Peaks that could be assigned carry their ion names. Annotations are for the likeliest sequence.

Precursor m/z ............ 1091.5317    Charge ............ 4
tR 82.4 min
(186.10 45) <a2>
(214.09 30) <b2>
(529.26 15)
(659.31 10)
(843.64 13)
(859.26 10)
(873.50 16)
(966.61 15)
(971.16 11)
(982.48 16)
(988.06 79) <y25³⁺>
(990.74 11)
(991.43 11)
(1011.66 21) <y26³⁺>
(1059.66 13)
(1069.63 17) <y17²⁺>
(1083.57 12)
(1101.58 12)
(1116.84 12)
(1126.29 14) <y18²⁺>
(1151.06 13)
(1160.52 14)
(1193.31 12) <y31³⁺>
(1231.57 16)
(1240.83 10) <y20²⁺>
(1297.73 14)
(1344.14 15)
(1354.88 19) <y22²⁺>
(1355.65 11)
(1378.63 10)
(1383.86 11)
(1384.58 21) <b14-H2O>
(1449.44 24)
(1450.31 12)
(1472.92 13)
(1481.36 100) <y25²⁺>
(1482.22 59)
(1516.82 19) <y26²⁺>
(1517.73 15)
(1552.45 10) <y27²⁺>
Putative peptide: NVSTGDVNVEMNAAPGVDLTQLLNNM[Oxidation]RSQYEQLAEQNRK
Conf.: good, 90%
Other candidates: none in contention
Mass error: +0.2 ppm; Matched intensity: 49%; From protein: Keratin, type I cytoskeletal 10 (KRT10, P13645); Residues the ladder does not order: N1-V2, S3-N8, V9-N12, P15-V17, D18-L19, T20-Q21, L23-K39

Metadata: Digestion enzyme: trypsin. The mass spectrometer used was Orbitrap Fusion, with HCD as the fragmentation method. MS2 resolution: low (0.5 m/z tolerance).